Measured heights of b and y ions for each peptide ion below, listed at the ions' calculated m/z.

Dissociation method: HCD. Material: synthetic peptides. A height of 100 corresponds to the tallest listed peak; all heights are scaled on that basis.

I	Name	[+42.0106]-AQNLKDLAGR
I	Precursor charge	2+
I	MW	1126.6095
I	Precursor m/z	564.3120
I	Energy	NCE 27
175.119|10 "y1"
232.140|17 "y2"
242.114|40 "b2"
303.178|19 "y3"
356.156|76 "b3"
416.262|58 "y4"
443.759|37 "y8 2+"
469.241|29 "b4"
507.788|44 "y9 2+"
531.289|72 "y5"
659.383|100 "y6"
712.362|31 "b6"
772.468|33 "y7"
886.510|45 "y8"
896.484|4 "b8"

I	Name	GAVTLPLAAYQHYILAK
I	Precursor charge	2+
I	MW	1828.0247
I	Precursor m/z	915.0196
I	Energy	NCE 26
147.113|6 "y1"
218.150|6 "y2"
228.134|10 "b3"
329.182|32 "b4"
331.234|6 "y3"
442.266|19 "b5"
694.390|48 "y12 2+"
744.440|6 "y6"
750.932|6 "y13 2+"
801.456|10 "y14 2+"
872.499|6 "y7"
1035.562|6 "y8"
1106.599|16 "y9"
1177.636|6 "y10"
1290.720|3 "y11"
1387.773|100 "y12"
1500.857|6 "y13"

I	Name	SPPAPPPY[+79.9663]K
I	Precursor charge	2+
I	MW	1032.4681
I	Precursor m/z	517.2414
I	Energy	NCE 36
147.113|4 "y1"
185.092|23 "b2"
282.145|12 "b3"
292.628|2 "y4 2+"
341.154|18 "y5 2+"
353.182|8 "b4"
390.142|5 "y2"
425.199|3 "y7 2+"
473.725|12 "y8 2+"
487.195|24 "y3"
584.248|56 "y4"
681.301|100 "y5"
752.338|7 "y6"
849.391|14 "y7"

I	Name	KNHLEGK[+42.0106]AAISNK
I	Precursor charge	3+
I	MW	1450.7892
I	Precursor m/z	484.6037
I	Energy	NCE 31
147.113|24 "y1"
231.140|2 "y4 2+"
243.145|9 "b2"
247.148|1 "b4 2+"
261.156|29 "y2"
266.658|1 "y5 2+"
311.669|11 "b5 2+"
340.180|6 "b6 2+"
348.188|79 "y3"
380.204|26 "b3"
387.229|5 "y7 2+"
415.740|1 "y8 2+"
425.233|49 "b7 2+"
460.751|48 "b8 2+"
461.272|61 "y4"
493.288|19 "b4"
496.270|40 "b9 2+"
532.309|81 "y5"
552.812|4 "b10 2+"
596.328|9 "b11 2+"
603.346|100 "y6"
622.331|17 "b5"
679.352|30 "b6"
773.452|6 "y7"
830.473|19 "y8"
849.458|14 "b7"
920.495|12 "b8"
959.516|6 "y9"
991.532|14 "b9"
1104.616|2 "b10"

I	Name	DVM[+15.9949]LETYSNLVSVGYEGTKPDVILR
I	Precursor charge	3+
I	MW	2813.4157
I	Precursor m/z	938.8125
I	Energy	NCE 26
175.119|5 "y1"
215.103|14 "b2"
288.203|2 "y2"
362.138|100 "b3"
401.287|4 "y3"
475.222|24 "b4"
499.803|3 "y9 2+"
500.355|12 "y4"
564.325|3 "y10 2+"
604.265|18 "b5"
645.856|2 "y11 2+"
674.367|16 "y12 2+"
705.312|9 "b6"
712.435|24 "y6"
723.901|8 "y13 2+"
767.417|30 "y14 2+"
816.951|22 "y15 2+"
840.530|5 "y7"
868.376|2 "b7"
873.493|11 "y16 2+"
930.515|19 "y17 2+"
941.578|2 "y8"
955.408|2 "b8"
974.031|55 "y18 2+"
998.599|13 "y9"
1055.563|48 "y19 2+"
1106.086|87 "y20 2+"
1127.642|7 "y10"
1170.608|63 "y21 2+"
1182.535|4 "b10"
1227.150|40 "y22 2+"
1290.705|5 "y11"
1300.667|6 "y23 2+"
1347.727|26 "y12"
1446.795|6 "y13"
1533.827|17 "y14"
1632.896|4 "y15"

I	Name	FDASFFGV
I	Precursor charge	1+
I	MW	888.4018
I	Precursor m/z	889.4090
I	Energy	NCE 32
175.108|14 "y2"
263.103|100 "b2"
322.176|36 "y3"
334.140|67 "b3"
421.172|59 "b4"
568.240|38 "b5"
715.309|5 "b6"

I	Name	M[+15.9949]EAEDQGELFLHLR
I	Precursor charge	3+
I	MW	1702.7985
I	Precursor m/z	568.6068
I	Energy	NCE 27
175.119|9 "y1"
213.135|6 "y3 2+"
269.677|7 "y4 2+"
277.085|33 "b2"
288.203|12 "y2"
343.211|19 "y5 2+"
348.122|19 "b3"
399.753|20 "y6 2+"
425.262|37 "y3"
464.274|4 "y7 2+"
477.165|6 "b4"
492.785|23 "y8 2+"
538.346|44 "y4"
556.814|21 "y9 2+"
592.192|8 "b5"
614.328|31 "y10 2+"
678.849|40 "y11 2+"
685.414|60 "y5"
708.809|2 "b12 2+"
714.367|100 "y12 2+"
720.250|6 "b6"
777.272|6 "b7"
778.889|19 "y13 2+"
798.498|31 "y6"
906.315|17 "b8"
927.541|6 "y7"
984.562|17 "y8"
1019.399|7 "b9"
1112.621|1 "y9"
1166.467|2 "b10"
1227.648|2 "y10"

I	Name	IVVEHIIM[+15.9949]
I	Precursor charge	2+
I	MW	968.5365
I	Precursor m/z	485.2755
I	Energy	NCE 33
166.053|62 "y1"
213.160|61 "b2"
279.137|21 "y2"
392.221|9 "y3"
529.280|38 "y4"
578.330|58 "b5"
658.323|20 "y5"
691.414|44 "b6"
757.391|100 "y6"
804.498|5 "b7"
856.460|37 "y7"

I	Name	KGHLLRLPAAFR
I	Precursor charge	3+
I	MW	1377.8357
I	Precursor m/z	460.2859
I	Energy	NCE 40
175.119|100 "y1"
186.124|5 "b2"
281.161|5 "y5 2+"
322.187|6 "y2"
323.183|3 "b3"
353.230|3 "b6 2+"
393.224|9 "y3"
415.753|7 "y7 2+"
436.267|2 "b4"
464.262|11 "y4"
472.295|25 "y8 2+"
528.837|54 "y9 2+"
529.335|28 "b10 2+"
549.351|2 "b5"
561.314|40 "y5"
597.367|21 "y10 2+"
625.878|57 "y11 2+"
674.398|16 "y6"

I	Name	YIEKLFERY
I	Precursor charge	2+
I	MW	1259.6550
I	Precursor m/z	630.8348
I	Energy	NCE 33
182.081|2 "y1"
277.155|37 "b2"
338.182|13 "y2"
406.197|9 "b3"
428.240|17 "y6 2+"
467.225|12 "y3"
492.761|18 "y7 2+"
534.292|3 "b4"
540.298|7 "b8 2+"
549.303|38 "y8 2+"
614.293|62 "y4"
647.376|8 "b5"
727.377|85 "y5"
855.472|53 "y6"
984.515|100 "y7"
1097.599|7 "y8"

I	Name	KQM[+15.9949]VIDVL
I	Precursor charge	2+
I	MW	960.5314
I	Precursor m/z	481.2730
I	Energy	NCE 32
132.102|55 "y1"
231.170|13 "y2"
252.136|1 "b4 2+"
257.161|3 "b2"
308.678|3 "b5 2+"
366.191|3 "b6 2+"
404.196|9 "b3"
503.265|36 "b4"
616.349|22 "b5"
731.376|100 "b6"
830.444|18 "b7"